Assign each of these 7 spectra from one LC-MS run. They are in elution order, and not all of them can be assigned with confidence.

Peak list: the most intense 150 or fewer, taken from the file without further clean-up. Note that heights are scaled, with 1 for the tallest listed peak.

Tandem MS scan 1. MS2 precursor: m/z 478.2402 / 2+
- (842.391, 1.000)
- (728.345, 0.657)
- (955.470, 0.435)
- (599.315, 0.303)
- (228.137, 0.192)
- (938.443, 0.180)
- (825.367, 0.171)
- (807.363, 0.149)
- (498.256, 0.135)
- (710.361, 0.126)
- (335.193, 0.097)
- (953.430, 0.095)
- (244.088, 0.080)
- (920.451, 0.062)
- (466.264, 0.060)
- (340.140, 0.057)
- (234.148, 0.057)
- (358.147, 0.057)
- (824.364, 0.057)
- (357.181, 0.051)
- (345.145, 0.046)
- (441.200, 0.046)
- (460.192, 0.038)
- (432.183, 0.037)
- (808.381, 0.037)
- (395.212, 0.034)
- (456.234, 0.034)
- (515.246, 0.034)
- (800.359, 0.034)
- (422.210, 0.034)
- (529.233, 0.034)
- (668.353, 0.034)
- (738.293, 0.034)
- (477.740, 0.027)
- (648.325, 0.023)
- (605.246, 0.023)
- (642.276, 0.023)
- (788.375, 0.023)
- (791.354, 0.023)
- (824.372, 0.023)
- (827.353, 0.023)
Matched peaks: 228.14: b2; 234.15: y2; 335.19: y3; 345.15: internal NET; 357.18: b3; 441.20: b4-NH3; 498.26: y4; 599.32: y5; 728.35: y6; 791.35: b7-H2O; 824.37: y7-H2O; 825.37: y7-NH3; 842.39: y7
Assignment: INETYTSK
Est. probability: 0.99
Lower-ranked matches: none
Share of listed intensity explained: 60%
Bonds covered: 6 of 7

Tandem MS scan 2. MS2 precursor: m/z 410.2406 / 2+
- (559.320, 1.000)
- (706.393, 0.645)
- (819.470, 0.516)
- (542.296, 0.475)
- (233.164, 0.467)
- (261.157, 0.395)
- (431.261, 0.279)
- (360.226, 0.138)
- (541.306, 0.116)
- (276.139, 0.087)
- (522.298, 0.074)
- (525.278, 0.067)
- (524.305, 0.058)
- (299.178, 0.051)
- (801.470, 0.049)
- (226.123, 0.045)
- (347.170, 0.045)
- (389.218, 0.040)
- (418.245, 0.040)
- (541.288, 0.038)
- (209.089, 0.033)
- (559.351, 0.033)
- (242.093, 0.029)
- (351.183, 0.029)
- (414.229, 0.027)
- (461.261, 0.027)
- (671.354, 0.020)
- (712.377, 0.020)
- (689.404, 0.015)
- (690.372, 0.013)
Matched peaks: 233.16: a2; 261.16: b2; 347.17: internal FQA; 360.23: y3; 389.22: b3; 414.23: y4-NH3; 431.26: y4; 541.31: b5-H2O; 542.30: b5-NH3; 559.32: b5; 706.39: y6; 819.47: parent
Assignment: LFQAVNK
Est. probability: 0.99
Lower-ranked matches: none
Share of listed intensity explained: 85%
Bonds covered: 5 of 6
Protein match: Cytochrome b-c1 complex subunit 2, mitochondrial (uqcrc2.L, Q6DE33)
Organism: Xenopus laevis

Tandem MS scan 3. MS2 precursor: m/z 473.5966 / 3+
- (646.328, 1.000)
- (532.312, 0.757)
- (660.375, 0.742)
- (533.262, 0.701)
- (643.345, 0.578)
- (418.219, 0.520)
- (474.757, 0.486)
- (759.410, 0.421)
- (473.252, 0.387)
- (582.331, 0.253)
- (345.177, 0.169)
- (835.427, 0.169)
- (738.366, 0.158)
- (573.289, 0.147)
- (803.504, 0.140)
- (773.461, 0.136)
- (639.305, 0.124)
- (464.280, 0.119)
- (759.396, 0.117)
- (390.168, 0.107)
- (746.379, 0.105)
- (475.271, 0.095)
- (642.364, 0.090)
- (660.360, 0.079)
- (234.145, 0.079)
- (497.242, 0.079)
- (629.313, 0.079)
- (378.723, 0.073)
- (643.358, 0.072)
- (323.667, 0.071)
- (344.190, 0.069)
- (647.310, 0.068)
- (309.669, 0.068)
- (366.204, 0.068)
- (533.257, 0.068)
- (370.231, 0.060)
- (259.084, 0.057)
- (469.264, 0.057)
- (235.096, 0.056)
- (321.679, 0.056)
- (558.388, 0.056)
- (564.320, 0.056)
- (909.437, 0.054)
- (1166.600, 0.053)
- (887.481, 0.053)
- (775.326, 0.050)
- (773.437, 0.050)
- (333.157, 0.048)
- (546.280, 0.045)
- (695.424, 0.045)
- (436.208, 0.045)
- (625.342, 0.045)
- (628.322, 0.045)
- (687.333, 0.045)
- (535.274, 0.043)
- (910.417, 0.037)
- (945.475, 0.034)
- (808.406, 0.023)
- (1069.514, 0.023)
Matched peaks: 234.15: y2; 321.68: y6-H2O(2+); 323.67: b5(2+); 344.19: y3-H2O; 345.18: y3-NH3; 378.72: y7-NH3(2+); 532.31: y5; 573.29: y10-NH3(2+); 582.33: b5-CH4SO; 628.32: b5-H2O; 629.31: b5-NH3; 642.36: y6-H2O; 643.35: y6-NH3; 646.33: b5; 660.38: y6; 759.41: b6; 773.46: y7; 887.48: b7
Assignment: KQM(ox)ELLQGLQSK
Est. probability: 0.90
Lower-ranked matches: none
Share of listed intensity explained: 51%
Bonds covered: 4 of 11

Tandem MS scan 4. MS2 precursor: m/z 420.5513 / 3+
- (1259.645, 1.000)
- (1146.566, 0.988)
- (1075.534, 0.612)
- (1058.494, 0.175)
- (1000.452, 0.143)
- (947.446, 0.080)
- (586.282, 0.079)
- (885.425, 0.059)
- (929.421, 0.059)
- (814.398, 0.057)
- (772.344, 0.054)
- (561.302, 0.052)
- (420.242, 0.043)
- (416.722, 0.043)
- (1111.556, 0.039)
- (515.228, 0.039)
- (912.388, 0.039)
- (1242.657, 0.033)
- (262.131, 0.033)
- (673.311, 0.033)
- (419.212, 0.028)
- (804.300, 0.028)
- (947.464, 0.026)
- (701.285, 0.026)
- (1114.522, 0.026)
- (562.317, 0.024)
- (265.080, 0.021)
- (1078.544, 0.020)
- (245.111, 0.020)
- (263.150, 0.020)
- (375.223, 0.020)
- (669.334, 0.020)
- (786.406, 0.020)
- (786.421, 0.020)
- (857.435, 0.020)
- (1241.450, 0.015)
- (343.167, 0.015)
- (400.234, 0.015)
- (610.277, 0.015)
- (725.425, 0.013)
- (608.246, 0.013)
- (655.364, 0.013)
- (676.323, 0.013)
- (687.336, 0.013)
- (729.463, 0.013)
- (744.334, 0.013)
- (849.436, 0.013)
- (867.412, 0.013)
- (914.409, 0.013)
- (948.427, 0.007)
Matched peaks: 245.11: y2-NH3; 375.22: y3; 416.72: y6(2+); 561.30: y4; 676.32: y5; 857.44: a7; 867.41: b7-H2O; 885.43: b7; 947.46: y7; 1058.49: y8-NH3; 1075.53: y8; 1146.57: y9; 1259.65: parent
Assignment: LAQDRDWLDK
Est. probability: 0.99
Lower-ranked matches: none
Share of listed intensity explained: 72%
Bonds covered: 7 of 9

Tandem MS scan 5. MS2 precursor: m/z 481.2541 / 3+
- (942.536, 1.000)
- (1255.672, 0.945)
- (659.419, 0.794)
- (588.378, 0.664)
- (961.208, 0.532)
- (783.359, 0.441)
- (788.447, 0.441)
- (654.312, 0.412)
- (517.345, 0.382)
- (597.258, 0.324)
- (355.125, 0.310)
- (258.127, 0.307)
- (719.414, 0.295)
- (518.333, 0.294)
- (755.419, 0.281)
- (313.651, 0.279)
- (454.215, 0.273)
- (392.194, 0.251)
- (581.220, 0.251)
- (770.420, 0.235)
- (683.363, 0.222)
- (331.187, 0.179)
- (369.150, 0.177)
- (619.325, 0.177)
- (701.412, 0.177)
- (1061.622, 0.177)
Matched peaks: 355.13: internal GHC(cam); 454.22: b9-H2O(2+); 517.35: y5; 588.38: y6; 619.33: y12-H2O(2+); 654.31: b6; 659.42: y7; 783.36: b7; 1255.67: y12
Assignment: SVGHC(cam)LEAASVLAK
Est. probability: 0.60
Lower-ranked matches: another sequence or form (prob. 0.40)

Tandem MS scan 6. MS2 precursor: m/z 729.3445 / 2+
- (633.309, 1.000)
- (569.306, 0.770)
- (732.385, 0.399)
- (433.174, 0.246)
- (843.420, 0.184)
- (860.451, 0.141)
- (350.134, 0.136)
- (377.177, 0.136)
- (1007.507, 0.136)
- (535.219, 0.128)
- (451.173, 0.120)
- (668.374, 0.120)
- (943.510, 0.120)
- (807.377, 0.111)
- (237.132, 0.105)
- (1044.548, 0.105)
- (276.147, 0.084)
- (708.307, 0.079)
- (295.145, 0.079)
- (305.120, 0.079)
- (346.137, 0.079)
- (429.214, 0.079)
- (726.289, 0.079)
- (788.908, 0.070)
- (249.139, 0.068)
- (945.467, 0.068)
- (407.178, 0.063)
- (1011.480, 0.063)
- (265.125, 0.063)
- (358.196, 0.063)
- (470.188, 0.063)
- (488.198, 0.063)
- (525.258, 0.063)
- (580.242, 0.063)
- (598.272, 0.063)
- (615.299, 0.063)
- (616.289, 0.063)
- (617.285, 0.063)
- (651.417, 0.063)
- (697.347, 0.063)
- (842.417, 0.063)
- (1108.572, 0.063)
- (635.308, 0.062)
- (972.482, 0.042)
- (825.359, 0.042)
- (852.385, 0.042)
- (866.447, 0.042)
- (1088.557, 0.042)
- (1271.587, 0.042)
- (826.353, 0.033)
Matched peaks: 350.13: b3; 433.17: b4-H2O; 569.31: y5-CH4SO; 580.24: b5-H2O; 616.29: y5-NH3; 633.31: y5; 668.37: y6-CH4SO; 697.35: parent-CH4SO(2+); 708.31: b6-H2O; 732.39: y6; 807.38: b7-H2O; 843.42: y7-NH3; 860.45: y7; 943.51: y8-CH4SO; 1007.51: y8; 1108.57: y9; 1271.59: y10
Assignment: DAYTFQVPNM(ox)QK
Est. probability: 0.90
Lower-ranked matches: none
Share of listed intensity explained: 62%
Bonds covered: 6 of 11

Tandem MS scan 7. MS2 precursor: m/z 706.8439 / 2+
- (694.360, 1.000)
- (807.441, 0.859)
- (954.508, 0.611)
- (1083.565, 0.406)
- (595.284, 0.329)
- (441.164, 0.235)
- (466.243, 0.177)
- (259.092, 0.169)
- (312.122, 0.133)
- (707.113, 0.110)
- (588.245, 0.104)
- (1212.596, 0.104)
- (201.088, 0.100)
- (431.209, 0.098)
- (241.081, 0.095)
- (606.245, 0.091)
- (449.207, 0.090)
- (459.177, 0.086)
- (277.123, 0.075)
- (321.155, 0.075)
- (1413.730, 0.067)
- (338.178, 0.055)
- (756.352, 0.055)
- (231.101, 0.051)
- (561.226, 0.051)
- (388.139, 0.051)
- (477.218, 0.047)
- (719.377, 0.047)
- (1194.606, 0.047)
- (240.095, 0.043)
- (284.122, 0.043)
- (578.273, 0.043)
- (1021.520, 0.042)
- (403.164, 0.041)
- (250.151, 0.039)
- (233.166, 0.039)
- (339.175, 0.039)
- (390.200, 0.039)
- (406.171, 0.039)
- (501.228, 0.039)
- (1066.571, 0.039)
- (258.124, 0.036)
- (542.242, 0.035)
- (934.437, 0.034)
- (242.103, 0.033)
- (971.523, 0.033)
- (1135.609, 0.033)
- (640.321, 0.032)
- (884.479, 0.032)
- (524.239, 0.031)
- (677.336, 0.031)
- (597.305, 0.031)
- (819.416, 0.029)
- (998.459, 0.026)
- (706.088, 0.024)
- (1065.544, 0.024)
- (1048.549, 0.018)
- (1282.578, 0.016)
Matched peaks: 201.09: b2; 231.10: internal EE-CO; 259.09: internal EE; 312.12: b3-H2O; 321.16: y2-NH3; 441.16: b4-H2O; 459.18: b4; 466.24: y3; 595.28: y4; 606.25: b5; 677.34: y5-NH3; 694.36: y5; 807.44: y6; 954.51: y7; 1065.54: y8-H2O; 1083.57: y8; 1212.60: y9
Assignment: EAEEFIVEQYR
Est. probability: 0.99
Lower-ranked matches: none
Share of listed intensity explained: 70%
Bonds covered: 7 of 10

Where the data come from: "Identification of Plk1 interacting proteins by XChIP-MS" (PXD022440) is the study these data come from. Derived from Xenopus laevis. The study asks which chromatin-bound and nuclear proteins interact with Polo-like kinase 1 during unperturbed DNA replication in Xenopus egg extracts. Sperm nuclei replicated in extract for 15 or 60 minutes were cross-linked, their chromatin was sheared, and it was immunoprecipitated with anti-Plk1 or pre-immune control serum before shotgun proteomics. Recorded for this sample: material: chromatin immunoprecipitate from sperm nuclei replicated in egg extract; extract: formaldehyde cross-linked chromatin immunoprecipitation, in-gel tryptic digest. The digestion used trypsin. Instrument | TripleTOF 4600.